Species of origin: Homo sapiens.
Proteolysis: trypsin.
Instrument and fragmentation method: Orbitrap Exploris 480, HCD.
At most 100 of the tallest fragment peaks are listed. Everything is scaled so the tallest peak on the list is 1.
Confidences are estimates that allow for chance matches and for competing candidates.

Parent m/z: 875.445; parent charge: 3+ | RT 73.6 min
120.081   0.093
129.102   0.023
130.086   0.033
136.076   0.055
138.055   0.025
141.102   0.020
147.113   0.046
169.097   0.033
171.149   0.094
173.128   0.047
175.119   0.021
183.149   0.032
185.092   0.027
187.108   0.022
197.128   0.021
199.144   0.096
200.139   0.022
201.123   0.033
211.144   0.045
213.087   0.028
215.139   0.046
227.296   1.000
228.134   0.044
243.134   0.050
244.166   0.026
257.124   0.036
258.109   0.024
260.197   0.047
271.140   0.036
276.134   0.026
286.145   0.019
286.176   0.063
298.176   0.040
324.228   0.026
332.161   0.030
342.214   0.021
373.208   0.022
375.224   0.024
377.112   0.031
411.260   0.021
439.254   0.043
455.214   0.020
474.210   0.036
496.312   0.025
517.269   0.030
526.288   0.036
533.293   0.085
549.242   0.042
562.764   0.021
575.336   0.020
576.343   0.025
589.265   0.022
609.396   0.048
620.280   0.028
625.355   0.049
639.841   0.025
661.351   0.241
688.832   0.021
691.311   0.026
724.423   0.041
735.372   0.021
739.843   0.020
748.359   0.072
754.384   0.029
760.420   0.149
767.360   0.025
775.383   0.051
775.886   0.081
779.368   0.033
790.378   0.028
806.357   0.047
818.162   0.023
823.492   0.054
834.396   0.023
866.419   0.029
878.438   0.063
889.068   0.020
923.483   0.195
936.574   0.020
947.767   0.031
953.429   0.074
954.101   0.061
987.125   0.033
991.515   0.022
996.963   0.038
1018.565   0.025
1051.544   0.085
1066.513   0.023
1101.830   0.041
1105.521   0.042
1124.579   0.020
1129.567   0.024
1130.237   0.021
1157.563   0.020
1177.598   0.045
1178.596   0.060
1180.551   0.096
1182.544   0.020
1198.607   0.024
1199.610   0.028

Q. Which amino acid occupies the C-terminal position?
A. Lysine, i.e. K.

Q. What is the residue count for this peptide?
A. It has 24 residues.

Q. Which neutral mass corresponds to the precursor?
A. Subtract 1.00728 from the m/z and multiply the result by 3: 2623.313 Da.

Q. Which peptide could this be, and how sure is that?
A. VVSPIIDVINM(+15.99)DNFQYVGASADLK (very high)

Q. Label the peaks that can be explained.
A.
F immonium: 120.081
y(1)-H2O: 129.102
y(1)-NH3: 130.086
Y immonium: 136.076
y(1): 147.113
a(2): 171.149
b(2): 199.144
internal VGA: 228.134
y(2): 260.197
b(3): 286.176
internal SPI: 298.176
internal PII: 324.228
y(3): 375.224
internal NM(+15.99)D: 377.112
internal SPII: 411.260
internal PIID: 439.254
b(5): 496.312
y(10)-H2O^2: 517.269
y(5): 533.293
b(6): 609.396
y(7): 661.351
b(7): 724.423
y(8): 760.420
b(8): 823.492
y(9): 923.483
b(9): 936.574
y(10): 1051.544
y(11): 1198.607
y(11) iso1: 1199.610

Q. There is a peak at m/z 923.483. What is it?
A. The peak at m/z 923.483 comes from y(9), that is, the last 9 residues (YVGASADLK), charge 1+.